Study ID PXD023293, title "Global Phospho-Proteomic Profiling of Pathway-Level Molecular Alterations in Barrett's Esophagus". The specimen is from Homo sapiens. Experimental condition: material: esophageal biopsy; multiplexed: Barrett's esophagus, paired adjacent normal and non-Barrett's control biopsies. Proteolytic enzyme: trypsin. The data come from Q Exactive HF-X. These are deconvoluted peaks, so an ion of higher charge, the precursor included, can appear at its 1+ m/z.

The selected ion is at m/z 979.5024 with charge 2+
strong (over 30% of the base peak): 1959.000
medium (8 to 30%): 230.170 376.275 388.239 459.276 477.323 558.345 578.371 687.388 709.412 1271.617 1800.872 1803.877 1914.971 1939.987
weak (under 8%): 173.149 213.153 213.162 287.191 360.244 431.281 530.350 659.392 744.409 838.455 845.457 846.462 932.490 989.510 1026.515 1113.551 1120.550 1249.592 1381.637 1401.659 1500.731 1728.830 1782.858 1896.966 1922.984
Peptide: [+229.1629]-GTAVEGTSGMEMTTK[+229.1629]
How sure: 0.99
Theoretical neutral mass: 1956.9902 Da | Precursor error: +0.0 ppm | Cleavages seen: 14 of 14 | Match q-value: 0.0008 | From protein: Desmoglein-3 (DSG3, P32926) | Protein positions: 710-724 | Precursor neutral mass: 1956.990 Da | Order taken from the database: none
Peak labels: 230.170 -> whole tag | 287.191 -> b1 | 360.244 -> a2 | 376.275 -> y1 | 388.239 -> b2 | 431.281 -> a3 | 459.276 -> b3 | 477.323 -> y2 | 530.350 -> a4 | 558.345 -> b4 | 578.371 -> y3 | 659.392 -> a5 | 687.388 -> b5 | 709.412 -> y4 | 744.409 -> b6 | 838.455 -> y5 | 845.457 -> b7 | 932.490 -> b8 | 989.510 -> b9 | 1026.515 -> y7 | 1113.551 -> y8 | 1120.550 -> b10 | 1249.592 -> b11 | 1271.617 -> y10